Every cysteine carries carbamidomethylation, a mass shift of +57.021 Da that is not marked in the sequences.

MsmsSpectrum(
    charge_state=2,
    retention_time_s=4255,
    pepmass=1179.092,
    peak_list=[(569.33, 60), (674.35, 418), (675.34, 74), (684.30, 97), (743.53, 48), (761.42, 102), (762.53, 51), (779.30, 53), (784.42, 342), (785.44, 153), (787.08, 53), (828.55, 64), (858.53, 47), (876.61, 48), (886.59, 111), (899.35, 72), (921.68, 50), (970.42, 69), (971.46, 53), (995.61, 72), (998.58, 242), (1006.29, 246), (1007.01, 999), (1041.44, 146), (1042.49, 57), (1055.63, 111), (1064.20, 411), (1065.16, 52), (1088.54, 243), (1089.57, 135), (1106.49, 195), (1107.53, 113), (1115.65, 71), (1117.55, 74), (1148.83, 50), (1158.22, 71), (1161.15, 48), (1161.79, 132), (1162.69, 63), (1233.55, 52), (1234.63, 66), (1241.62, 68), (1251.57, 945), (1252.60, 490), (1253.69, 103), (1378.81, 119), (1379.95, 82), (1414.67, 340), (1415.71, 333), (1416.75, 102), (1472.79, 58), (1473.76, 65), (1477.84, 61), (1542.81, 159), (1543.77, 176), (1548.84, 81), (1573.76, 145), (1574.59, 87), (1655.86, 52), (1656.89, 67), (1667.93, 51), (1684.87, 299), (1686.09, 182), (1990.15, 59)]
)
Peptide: TEN[Deamidated]GLGEIKYPLAADTNHAVSR (90%)
Modifications: deamidation on N3
Chemical formula: C101H161N29O36
Intensity explained: 66%
Backbone bonds with an ion: 12 of 21
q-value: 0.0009
Source protein: Alkyl hydroperoxide reductase subunit AhpC (HNR31_000931, A0A7W0BX40)
Residues: 93-114
Species: Thermaerobacillus caldiproteolyticus
Stretches of unproven order: T1-E2, G4-L5, G6-E7, P11-L12, T16-N17, H18-R22
Peaks accounted for: {"y19++": 1007.01, "y12": 1251.57, "y12 isotope": 1252.60, "a7": 674.35, "y20++": 1064.20, "y7": 784.42, "y13": 1414.67, "y13 isotope": 1415.71, "b10-H2O": 1088.54, "b10": 1106.49, "y14 isotope": 1543.77, "y14": 1542.81, "y7 isotope": 785.44, "y10": 1041.44, "b15": 1573.76, "b10 isotope": 1107.53, "b7-H2O": 684.30, "b15 isotope": 1574.59, "y8": 899.35, "y9": 970.42, "b16-H2O": 1656.89, "y12-NH3": 1234.63, "y15++": 828.55, "y5": 569.33, "y10 isotope": 1042.49, "y9 isotope": 971.46, "y12-H2O": 1233.55, "y15": 1655.86, "y17++": 921.68}

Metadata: The sample is from Thermaerobacillus caldiproteolyticus. Conditions of this sample: strain: 1A02591; material: culture supernatant (secretome); medium: casein medium (0.3% casein, 0.2% yeast extract, artificial seawater, pH 7.5); time: 12 h growth at 55°C; extract: TCA/acetone precipitated proteins, trypsin digest; genome: JAEILW000000000. The proteins were cleaved with trypsin. Acquisition details: instrument LTQ Orbitrap Elite, fragmentation CID. Fragment masses are of low resolution, good to about 0.5 m/z.